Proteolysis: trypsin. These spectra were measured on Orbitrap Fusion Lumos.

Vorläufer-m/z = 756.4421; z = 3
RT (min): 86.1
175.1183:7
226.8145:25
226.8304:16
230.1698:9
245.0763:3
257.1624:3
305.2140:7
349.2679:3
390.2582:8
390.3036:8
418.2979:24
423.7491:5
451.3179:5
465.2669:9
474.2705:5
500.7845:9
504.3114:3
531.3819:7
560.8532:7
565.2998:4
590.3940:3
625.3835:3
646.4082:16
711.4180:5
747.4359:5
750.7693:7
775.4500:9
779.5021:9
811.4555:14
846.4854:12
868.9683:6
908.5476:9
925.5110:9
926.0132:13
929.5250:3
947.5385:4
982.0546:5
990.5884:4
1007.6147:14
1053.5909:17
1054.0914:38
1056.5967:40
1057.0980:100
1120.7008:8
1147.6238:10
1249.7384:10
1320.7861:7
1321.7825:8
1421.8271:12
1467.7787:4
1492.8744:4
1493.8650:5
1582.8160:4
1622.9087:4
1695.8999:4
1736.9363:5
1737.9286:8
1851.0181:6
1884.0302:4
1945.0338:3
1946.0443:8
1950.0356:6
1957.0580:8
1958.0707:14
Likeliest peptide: (tmtpro)-LIDQ(deam)ATAEIVETAK(tmtpro)R (very strong, 99%)
Modified residues: a TMTpro tag on the N-terminus, deamidation on Q4 and a TMTpro tag on K14
Explained intensity: 43%
Backbone bonds with an ion: 12 of 14
Neutral mass: 2266.304 Da
Residues whose order the peaks leave open: T12-K14
Peak labels:
m/z 175.1183: y1
m/z 305.2140: intact tag
m/z 390.2582: y4 2+
m/z 390.3036: a1
m/z 418.2979: b1
m/z 504.3114: y6 2+
m/z 531.3819: b2
m/z 560.8532: y7 2+
m/z 590.3940: y2-NH3
m/z 646.4082: b3
m/z 711.4180: y10 2+
m/z 750.7693: precursor-NH3 3+
m/z 775.4500: b4
m/z 779.5021: y4
m/z 811.4555: y12 2+
m/z 846.4854: b5
m/z 868.9683: y13 2+
m/z 908.5476: y5
m/z 925.5110: y14 2+
m/z 926.0132: y14 2+ M+1
m/z 929.5250: b6-H2O
m/z 947.5385: b6
m/z 990.5884: y6-NH3
m/z 1007.6147: y6
m/z 1120.7008: y7
m/z 1147.6238: b8
m/z 1249.7384: y8
m/z 1320.7861: y9
m/z 1321.7825: y9 M+1
m/z 1421.8271: y10
m/z 1492.8744: y11
m/z 1493.8650: y11 M+1
m/z 1736.9363: y13
m/z 1737.9286: y13 M+1